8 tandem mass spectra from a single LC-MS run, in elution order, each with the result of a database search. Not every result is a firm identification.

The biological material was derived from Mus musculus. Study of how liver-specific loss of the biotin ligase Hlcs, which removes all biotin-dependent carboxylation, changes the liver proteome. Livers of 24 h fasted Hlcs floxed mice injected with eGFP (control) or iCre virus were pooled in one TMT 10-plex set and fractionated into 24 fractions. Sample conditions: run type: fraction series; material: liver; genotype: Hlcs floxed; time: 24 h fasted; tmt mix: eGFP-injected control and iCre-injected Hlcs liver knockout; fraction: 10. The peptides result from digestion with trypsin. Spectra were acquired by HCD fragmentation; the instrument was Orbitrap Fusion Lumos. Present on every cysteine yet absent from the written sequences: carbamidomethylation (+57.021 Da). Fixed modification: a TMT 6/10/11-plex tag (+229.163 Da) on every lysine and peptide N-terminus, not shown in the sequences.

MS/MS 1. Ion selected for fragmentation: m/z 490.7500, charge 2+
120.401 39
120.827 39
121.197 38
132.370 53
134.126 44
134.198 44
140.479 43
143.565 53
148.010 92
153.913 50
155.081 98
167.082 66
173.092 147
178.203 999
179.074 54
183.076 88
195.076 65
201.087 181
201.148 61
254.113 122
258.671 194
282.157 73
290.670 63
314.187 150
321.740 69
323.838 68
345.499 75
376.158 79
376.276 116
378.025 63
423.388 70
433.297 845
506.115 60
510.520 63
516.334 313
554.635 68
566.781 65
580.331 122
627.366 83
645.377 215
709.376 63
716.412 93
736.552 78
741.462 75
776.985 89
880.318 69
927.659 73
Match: no confident match
Neutral mass: 979.485 Da

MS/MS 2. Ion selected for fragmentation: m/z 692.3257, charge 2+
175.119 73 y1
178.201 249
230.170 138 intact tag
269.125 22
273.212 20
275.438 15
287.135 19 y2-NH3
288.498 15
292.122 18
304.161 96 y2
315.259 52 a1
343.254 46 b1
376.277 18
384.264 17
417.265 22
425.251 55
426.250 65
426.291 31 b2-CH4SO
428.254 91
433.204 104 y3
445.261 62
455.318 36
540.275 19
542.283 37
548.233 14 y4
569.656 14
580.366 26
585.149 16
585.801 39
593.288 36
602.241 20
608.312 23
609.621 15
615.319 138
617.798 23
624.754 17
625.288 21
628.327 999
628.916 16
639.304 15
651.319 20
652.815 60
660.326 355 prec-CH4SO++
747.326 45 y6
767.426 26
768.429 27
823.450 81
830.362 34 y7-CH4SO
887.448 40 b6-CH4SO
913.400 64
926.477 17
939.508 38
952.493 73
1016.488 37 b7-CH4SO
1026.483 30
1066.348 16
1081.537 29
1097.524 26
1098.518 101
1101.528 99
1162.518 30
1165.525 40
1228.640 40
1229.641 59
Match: LM(ox)M(ox)AQDEER
Posterior probability: 0.85
Precursor error: -0.3 ppm; Backbone bonds with an ion: 6 of 8; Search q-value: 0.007; Species: Mus musculus; Neutral mass: 1382.637 Da

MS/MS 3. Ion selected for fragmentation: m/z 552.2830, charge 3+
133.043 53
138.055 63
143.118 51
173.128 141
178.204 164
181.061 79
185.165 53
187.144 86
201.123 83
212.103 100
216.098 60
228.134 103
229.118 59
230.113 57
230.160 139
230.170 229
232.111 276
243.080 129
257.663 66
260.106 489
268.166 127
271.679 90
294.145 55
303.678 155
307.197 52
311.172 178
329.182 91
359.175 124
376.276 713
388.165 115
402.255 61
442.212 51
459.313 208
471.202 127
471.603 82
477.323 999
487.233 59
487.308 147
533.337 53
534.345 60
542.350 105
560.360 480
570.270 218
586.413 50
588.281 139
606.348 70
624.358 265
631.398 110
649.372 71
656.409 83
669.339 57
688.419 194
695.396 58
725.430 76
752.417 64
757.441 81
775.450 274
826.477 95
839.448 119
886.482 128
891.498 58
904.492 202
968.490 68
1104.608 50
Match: unidentified
Neutral mass: 1653.827 Da

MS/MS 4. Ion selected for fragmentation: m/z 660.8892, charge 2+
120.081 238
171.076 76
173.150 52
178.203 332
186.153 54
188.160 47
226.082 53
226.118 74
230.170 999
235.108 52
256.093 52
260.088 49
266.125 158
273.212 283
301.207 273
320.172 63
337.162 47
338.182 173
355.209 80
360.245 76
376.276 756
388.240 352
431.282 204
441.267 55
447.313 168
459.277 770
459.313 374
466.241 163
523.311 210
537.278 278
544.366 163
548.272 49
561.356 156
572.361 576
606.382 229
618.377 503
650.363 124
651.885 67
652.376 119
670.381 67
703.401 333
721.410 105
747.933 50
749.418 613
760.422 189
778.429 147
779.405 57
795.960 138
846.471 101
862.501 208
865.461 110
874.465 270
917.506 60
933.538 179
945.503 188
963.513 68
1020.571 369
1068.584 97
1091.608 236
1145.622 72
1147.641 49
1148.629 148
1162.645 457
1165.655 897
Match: unidentified
Neutral mass: 1319.764 Da

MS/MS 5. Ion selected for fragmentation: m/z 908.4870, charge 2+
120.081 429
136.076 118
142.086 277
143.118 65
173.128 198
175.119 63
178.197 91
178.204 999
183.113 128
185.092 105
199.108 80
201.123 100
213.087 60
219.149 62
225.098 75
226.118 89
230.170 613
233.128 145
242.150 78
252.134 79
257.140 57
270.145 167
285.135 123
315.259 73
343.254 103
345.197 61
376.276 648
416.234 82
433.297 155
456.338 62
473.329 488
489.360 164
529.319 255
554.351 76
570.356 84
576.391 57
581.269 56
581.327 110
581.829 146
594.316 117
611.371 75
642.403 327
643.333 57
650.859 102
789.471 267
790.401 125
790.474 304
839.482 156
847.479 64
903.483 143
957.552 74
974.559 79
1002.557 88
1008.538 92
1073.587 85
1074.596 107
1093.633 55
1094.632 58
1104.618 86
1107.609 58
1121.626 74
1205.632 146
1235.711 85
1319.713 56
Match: unassigned
Neutral mass: 1814.959 Da

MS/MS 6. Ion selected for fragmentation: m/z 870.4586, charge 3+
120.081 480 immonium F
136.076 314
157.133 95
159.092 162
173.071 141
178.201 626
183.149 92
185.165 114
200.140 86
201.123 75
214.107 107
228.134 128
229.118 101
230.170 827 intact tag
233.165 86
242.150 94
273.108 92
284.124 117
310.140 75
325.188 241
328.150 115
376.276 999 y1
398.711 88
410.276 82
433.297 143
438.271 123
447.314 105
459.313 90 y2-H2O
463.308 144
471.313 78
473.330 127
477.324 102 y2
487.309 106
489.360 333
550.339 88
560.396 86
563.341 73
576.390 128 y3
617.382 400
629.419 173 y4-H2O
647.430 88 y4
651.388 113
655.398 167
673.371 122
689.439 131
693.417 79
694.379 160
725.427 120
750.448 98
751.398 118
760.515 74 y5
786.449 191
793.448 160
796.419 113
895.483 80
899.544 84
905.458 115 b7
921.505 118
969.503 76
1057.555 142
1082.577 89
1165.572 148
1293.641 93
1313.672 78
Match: IADGTM(ox)AFM(ox)FESSLSLAVTK
Posterior probability: 0.85
Precursor error: +0.2 ppm; Backbone bonds with an ion: 6 of 19; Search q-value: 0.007; Species: Mus musculus; Neutral mass: 2608.354 Da

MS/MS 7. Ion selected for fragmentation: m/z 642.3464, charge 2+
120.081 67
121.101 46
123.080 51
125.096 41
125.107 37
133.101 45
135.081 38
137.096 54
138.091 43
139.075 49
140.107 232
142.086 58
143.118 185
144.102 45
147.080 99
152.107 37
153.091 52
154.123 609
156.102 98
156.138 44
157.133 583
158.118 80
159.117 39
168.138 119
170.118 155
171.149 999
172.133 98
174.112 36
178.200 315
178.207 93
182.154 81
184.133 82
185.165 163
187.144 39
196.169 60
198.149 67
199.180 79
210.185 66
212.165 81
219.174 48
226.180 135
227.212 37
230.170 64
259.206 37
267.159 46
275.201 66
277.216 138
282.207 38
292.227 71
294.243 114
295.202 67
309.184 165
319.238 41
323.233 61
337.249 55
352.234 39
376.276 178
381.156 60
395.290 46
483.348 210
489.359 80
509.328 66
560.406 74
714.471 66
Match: no confident match
Neutral mass: 1282.678 Da

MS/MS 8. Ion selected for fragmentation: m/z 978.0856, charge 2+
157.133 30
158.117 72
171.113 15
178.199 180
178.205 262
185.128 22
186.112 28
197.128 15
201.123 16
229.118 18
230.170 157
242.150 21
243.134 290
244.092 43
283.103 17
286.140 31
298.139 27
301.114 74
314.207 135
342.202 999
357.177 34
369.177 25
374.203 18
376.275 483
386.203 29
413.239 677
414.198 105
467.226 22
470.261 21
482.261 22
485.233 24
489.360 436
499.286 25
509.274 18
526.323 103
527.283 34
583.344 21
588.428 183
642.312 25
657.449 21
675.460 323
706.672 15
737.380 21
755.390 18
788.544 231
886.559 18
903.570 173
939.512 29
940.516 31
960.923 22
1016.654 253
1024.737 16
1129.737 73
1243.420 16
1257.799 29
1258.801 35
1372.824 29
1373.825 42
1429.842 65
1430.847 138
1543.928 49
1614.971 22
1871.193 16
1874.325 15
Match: no confident match
Neutral mass: 1954.157 Da